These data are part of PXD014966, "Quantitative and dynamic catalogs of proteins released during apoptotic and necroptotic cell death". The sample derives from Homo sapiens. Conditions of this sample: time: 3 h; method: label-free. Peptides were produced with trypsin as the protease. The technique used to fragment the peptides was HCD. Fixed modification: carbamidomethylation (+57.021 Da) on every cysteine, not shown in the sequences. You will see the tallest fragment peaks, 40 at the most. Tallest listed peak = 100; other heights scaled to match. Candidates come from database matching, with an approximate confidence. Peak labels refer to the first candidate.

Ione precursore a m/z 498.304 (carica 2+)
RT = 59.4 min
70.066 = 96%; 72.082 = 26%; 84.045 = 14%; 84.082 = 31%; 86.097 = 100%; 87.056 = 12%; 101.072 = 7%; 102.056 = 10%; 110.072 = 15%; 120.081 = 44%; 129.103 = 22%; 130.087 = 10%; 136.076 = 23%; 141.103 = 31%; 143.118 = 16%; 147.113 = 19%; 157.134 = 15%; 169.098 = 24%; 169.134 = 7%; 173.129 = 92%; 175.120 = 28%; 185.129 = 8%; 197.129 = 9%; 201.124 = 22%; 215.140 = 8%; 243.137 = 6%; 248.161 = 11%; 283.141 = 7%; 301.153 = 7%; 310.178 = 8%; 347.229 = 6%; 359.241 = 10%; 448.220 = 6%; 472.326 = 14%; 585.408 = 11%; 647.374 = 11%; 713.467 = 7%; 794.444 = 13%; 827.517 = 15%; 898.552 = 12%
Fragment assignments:
mz,ion
175.120,y1
359.241,y3
472.326,y4
585.408,y5
713.467,y6
827.517,y7
898.552,y8
169.098,b2
283.141,b3
141.103,a2
157.134,internal LA-CO
185.129,internal LA
70.066,imm(P)
84.045,imm(Q-NH3)
86.097,imm(L/I)
87.056,imm(N)
101.072,imm(Q)
Match: PANQLLALR
P(correct): 99%
Close rivals: nothing close
Mods: none | Calculated mass: 994.5924 Da | Intensity explained: 49% | Bond coverage: 7 of 8 | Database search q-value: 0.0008 | Species: Homo sapiens | Precursor neutral mass: 994.593 Da | Order not fixed by the main ion series: A7-L8